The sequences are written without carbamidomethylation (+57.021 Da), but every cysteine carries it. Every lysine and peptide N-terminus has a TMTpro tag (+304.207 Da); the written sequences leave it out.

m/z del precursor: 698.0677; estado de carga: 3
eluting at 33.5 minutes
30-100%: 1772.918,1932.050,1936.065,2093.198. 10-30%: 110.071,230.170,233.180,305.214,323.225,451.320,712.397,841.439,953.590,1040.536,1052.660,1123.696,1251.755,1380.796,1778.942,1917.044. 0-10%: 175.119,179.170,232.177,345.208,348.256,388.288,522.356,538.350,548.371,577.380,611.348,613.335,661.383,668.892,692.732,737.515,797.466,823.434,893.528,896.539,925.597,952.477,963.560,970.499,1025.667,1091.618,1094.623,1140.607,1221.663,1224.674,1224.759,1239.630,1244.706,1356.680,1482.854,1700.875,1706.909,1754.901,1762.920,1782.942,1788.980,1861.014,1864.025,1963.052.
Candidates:
1. KSEVAQETCK - 99%
Chemical formula: C71[13C]21H157N17[15N]6O28S; Precursor mass error: -0.1 ppm; Intensity explained: 25%; Backbone bonds with an ion: 8 of 9; Source protein: Histidine protein methyltransferase 1 homolog (Mettl18, Q4KM84); Organism: Rattus norvegicus; Neutral mass: 2091.181 Da; Order taken from the database: S2-E3
Identified fragments:
- 451.320: y1
- 611.348: y2
- 712.397: y3
- 841.439: y4
- 1040.536: y6
- 737.515: b1
- 953.590: b3
- 1052.660: b4
- 1123.696: b5
- 1251.755: b6
- 1380.796: b7
- 823.434: y4-H2O
- 952.477: y5-NH3
- 925.597: a3
- 305.214: intact tag

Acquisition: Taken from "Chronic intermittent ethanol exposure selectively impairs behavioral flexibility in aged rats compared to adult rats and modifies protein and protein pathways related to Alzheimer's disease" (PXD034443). The sample originates from Rattus norvegicus. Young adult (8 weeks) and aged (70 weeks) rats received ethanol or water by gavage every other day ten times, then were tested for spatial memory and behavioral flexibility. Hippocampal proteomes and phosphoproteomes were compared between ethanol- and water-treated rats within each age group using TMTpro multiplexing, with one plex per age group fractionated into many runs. Protein digestion was performed with trypsin. Spectra were acquired on Q Exactive HF.